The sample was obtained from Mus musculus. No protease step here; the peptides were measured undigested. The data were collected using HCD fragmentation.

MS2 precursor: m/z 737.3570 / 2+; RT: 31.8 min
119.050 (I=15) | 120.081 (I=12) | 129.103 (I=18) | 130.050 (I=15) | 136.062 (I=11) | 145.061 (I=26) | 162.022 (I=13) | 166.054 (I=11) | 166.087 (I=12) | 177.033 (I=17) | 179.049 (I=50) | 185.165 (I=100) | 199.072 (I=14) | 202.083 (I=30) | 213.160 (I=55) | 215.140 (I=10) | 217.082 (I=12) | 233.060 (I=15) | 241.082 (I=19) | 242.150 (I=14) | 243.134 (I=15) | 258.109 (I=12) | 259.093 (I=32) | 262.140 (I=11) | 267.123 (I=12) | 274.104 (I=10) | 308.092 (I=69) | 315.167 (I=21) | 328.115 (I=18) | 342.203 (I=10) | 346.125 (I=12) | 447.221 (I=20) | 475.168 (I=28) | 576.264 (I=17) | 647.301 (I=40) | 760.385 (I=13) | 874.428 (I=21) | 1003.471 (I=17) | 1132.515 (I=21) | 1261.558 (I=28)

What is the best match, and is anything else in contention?
VLEEENLAENADK, secure, 99%

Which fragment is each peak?
  262.140 y2+
  447.221 y4+
  576.264 y5+
  647.301 y6+
  760.385 y7+
  874.428 y8+
  1003.471 y9+
  1132.515 y10+
  1261.558 y11+
  213.160 b2+
  342.203 b3+
  129.103 y1-H2O+
  315.167 y3-H2O+
  185.165 a2+
  215.140 int. LE-CO
  241.082 int. EE-H2O
  243.134 int. LE
  259.093 int. EE

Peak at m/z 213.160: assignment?
The ion observed at m/z 213.160 is b2+. It represents the first 2 residues (VL), charge 1+.

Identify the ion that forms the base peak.
The peak at m/z 185.165 belongs to a2+, i.e. the first 2 residues (VL), charge 1+, minus CO.